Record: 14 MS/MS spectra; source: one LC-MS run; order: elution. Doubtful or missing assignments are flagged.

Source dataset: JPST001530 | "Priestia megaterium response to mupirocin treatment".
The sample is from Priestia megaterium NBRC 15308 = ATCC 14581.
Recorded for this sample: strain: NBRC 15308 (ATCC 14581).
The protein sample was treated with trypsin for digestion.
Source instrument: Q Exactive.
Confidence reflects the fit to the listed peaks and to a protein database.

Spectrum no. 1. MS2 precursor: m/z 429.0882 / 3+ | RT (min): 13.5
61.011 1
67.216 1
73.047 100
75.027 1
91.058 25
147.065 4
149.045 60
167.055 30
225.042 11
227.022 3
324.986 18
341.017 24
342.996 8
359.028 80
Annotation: nothing assigned
Candidate peptides: unassigned

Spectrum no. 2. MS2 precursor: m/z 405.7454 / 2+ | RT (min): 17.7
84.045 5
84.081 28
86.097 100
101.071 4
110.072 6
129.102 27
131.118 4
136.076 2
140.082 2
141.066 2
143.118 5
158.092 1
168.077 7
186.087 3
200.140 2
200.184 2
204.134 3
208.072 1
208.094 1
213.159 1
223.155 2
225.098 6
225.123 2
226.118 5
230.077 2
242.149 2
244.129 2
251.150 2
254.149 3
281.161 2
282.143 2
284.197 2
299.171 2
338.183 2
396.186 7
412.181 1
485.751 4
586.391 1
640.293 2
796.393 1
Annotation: nothing assigned
Candidate peptides: none found

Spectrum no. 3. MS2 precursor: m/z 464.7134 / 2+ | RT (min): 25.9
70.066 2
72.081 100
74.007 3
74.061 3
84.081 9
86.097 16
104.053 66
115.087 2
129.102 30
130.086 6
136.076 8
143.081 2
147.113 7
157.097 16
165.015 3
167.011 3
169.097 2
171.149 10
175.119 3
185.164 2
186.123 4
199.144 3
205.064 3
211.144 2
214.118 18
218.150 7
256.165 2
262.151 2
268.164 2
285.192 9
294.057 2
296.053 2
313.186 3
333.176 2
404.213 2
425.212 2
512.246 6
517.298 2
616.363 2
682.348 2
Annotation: nothing assigned
Candidate peptides: no reliable match
Seems to contain ions of: VGGVVIADAK, charge 2, m/z 464.78; its peaks: 147.113 is y_1, 157.097 is b_2, 214.118 is b_3, 218.150 is y_2, 313.186 is b_4, 333.176 is y_3, 404.213 is y_4, 517.298 is y_5, 616.363 is y_6

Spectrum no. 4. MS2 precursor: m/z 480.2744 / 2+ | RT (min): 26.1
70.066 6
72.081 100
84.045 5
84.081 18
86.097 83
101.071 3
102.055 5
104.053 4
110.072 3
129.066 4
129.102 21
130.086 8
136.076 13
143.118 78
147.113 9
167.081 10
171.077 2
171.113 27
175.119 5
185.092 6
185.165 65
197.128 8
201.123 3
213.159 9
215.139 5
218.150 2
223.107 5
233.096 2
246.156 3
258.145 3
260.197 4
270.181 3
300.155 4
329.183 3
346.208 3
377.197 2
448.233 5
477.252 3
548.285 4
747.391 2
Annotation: nothing assigned
Candidate peptides: no peptide assigned

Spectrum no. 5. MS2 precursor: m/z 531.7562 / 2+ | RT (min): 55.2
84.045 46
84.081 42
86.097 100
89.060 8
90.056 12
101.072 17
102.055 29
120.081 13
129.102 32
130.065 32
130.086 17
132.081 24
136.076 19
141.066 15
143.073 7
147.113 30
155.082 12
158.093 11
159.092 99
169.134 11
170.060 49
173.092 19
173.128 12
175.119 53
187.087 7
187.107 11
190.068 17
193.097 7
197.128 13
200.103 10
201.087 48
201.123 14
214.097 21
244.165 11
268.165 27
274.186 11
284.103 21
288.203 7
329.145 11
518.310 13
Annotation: 175.119 is y_1 +R, 274.186 is y_2 +V, 518.310 is y_4 +ML, 158.093 is y_1-NH3, 284.103 is b_2-NH3, 84.045 is imm(E-H2O), 86.097 is imm(L/I), 102.055 is imm(E), 159.092 is imm(W)
Candidate peptides:
- WNEDMLVR: 65%

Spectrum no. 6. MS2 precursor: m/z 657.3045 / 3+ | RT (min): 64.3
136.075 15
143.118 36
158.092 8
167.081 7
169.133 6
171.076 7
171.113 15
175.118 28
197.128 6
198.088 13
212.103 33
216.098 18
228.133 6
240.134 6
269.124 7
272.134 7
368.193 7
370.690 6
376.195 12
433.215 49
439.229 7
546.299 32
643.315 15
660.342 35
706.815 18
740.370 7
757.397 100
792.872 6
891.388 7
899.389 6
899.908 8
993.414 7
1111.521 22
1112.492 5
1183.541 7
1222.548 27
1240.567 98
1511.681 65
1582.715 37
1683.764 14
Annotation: nothing assigned
Candidate peptides: no confident match

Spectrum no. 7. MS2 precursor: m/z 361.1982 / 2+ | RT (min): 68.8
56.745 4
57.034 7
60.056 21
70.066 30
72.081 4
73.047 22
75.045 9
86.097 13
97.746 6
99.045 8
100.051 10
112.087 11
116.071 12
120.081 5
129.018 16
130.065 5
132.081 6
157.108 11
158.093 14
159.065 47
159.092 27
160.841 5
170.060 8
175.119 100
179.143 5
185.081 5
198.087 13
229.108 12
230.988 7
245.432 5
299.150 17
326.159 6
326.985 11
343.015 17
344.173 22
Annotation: nothing assigned
Candidate peptides: not identified

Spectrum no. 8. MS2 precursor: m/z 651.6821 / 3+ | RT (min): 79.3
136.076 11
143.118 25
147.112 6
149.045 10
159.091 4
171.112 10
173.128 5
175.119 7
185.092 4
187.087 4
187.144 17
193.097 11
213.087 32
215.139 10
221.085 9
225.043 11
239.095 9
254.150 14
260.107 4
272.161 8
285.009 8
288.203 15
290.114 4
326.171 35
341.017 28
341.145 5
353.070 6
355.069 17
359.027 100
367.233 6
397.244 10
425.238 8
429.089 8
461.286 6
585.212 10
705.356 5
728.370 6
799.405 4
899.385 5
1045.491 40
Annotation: 147.112 is y_1 +K, 461.286 is y_3 +WK, 705.356 is y_5 +ED, 1045.491 is y_9, 171.112 is b_2 +AV, 272.161 is b_3 +T, 254.150 is b_3-H2O, 367.233 is b_4-H2O, 143.118 is a_2, 326.171 is internal PDL, 341.145 is internal PAGD, 425.238 is internal IVPD, 585.212 is internal PAGDED, 159.091 is imm(W)
Candidate peptides:
- AVTIVPDLVPAGDEDWKK: 90%
Mods: none
Calculated mass: 1952.0255 Da
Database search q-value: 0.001

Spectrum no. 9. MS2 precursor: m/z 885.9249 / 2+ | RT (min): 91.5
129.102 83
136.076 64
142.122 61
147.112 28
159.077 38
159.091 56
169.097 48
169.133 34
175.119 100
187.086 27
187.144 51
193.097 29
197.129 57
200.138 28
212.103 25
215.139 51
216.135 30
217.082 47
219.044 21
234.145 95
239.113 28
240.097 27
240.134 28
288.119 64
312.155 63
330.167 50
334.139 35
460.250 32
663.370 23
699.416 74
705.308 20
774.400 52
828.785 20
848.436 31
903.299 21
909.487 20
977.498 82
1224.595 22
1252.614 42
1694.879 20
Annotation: 147.112 is y_1 +K, 234.145 is y_2 +S, 663.370 is y_6, 977.498 is y_8 +WQ, 215.139 is b_2 +LT, 330.167 is b_3 +D, 129.102 is y_1-H2O, 216.135 is y_2-H2O, 774.400 is y_7-NH3, 197.129 is b_2-H2O, 312.155 is b_3-H2O, 187.144 is a_2, 288.119 is internal TDA, 334.139 is internal DAF, 159.091 is imm(W)
Candidate peptides:
- LTDAFDMWQQSTISK: 90%
Mods: none
Calculated mass: 1769.8294 Da
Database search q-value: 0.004

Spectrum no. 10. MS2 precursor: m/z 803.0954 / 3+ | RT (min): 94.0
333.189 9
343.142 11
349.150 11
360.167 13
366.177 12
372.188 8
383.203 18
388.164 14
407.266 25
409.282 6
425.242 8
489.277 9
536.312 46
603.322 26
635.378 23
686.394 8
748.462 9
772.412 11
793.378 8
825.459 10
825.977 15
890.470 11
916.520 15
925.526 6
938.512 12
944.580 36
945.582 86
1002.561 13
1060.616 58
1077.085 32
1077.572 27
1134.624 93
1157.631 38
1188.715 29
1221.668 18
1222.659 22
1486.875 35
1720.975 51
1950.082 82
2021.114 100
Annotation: 407.266 is y_3 +FIK, 536.312 is y_4 +E, 635.378 is y_5 +V, 748.462 is y_6 +L, 944.580 is y_8 +PV, 388.164 is b_5
Candidate peptides:
- AGGAMATQAYGQLKDPVLVEFIK: 90%
Mods: none
Calculated mass: 2406.2617 Da
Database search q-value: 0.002

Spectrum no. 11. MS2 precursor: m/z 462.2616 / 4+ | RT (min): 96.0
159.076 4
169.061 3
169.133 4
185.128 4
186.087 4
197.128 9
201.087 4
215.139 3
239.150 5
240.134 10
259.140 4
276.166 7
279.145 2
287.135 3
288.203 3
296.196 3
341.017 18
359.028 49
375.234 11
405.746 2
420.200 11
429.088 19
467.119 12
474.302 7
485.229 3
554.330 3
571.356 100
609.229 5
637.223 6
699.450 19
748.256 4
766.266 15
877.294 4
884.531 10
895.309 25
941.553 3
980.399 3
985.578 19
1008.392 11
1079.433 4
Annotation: nothing assigned
Candidate peptides: not identified

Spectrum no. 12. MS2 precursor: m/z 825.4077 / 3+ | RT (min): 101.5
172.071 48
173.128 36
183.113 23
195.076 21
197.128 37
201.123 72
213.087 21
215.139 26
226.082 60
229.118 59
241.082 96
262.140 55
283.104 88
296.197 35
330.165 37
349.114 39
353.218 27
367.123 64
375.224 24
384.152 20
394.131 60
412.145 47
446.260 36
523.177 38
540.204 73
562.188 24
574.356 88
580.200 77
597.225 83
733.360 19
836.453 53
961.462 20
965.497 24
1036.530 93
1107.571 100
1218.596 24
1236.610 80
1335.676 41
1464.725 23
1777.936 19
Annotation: nothing assigned
Candidate peptides: unidentified

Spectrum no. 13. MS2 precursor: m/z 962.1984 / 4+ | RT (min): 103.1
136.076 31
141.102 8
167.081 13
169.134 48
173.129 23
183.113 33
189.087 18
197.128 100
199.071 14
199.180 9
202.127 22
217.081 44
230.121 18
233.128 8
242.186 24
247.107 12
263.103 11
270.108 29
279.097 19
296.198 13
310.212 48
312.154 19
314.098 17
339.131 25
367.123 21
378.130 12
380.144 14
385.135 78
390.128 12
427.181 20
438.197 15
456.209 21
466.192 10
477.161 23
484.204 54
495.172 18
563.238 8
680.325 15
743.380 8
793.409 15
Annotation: 743.380 is y_7, 183.113 is b_2-H2O, 173.129 is a_2, 136.076 is imm(Y)
Candidate peptides:
- SLVGSPYQWAGNTPSGFDCSGFIAYVFNHSGHSISR: 60%

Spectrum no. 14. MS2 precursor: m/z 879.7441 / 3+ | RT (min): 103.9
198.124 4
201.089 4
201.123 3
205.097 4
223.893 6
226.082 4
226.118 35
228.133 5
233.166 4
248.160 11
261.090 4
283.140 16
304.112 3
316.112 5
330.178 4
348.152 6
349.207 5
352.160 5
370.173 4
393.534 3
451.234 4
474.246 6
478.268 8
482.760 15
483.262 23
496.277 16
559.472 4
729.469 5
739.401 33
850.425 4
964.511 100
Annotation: 248.160 is y_2 +TK, 349.207 is y_3 +T, 496.277 is y_4 +F, 739.401 is y_7 +GSV, 964.511 is y_9 +PQ, 482.760 is y_9^2, 304.112 is b_3 +TSD, 478.268 is y_4-H2O, 850.425 is y_8-NH3, 474.246 is y_9-NH3^2, 198.124 is internal PQ-CO, 201.089 is internal AE, 201.123 is internal SL, 205.097 is internal FG, 226.118 is internal PQ, 261.090 is internal ME, 283.140 is internal PQG, 316.112 is internal DAE, 370.173 is internal PQGS
Candidate peptides:
- TSDAEFMMENSLFGLPQGSVFTTK: 90%
Mods: none
Calculated mass: 2636.2138 Da
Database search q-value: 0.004